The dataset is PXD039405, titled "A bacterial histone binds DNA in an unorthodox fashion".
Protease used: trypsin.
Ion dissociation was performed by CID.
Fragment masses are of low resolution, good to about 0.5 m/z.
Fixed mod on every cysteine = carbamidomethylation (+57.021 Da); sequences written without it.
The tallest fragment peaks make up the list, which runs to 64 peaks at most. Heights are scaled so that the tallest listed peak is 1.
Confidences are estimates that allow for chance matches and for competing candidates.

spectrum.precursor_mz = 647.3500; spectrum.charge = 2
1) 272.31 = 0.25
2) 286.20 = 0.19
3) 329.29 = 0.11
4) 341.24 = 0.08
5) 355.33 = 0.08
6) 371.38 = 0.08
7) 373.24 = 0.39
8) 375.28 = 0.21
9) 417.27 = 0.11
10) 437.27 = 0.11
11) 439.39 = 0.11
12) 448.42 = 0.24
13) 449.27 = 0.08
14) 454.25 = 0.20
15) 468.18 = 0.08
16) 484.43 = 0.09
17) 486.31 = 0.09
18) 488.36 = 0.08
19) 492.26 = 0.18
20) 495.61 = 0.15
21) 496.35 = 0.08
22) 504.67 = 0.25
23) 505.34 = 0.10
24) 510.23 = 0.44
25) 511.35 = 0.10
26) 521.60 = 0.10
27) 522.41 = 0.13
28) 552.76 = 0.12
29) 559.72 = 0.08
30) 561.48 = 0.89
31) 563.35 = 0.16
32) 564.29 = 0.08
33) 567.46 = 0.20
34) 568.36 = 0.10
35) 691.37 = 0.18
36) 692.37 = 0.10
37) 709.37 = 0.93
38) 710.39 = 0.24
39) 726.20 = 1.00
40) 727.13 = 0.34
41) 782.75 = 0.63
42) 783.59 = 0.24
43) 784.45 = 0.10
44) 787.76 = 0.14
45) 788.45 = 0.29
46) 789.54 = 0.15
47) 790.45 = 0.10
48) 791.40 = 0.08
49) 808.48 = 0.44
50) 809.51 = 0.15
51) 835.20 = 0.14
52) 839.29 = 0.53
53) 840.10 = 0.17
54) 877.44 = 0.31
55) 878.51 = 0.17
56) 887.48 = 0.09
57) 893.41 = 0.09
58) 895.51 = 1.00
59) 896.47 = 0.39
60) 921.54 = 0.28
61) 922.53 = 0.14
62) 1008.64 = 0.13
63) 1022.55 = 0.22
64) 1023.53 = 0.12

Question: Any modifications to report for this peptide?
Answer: Negative.

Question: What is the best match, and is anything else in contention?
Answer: GDLLSVQAHTPR (prob. 99%)

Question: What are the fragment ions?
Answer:
895.51 → y8
709.37 → y6
561.48 → y10^2
808.48 → y7
510.23 → y4
373.24 → y3
896.47 → y8 isotope
921.54 → b9
272.31 → y2
448.42 → y8^2
710.39 → y6 isotope
1022.55 → b10
286.20 → b3
492.26 → y4-18
691.37 → y6-18
563.35 → y5-18
809.51 → y7 isotope
922.53 → b9 isotope
1008.64 → y9
1023.53 → b10 isotope
511.35 → y4 isotope
486.31 → b5
355.33 → y6^2 or y3-18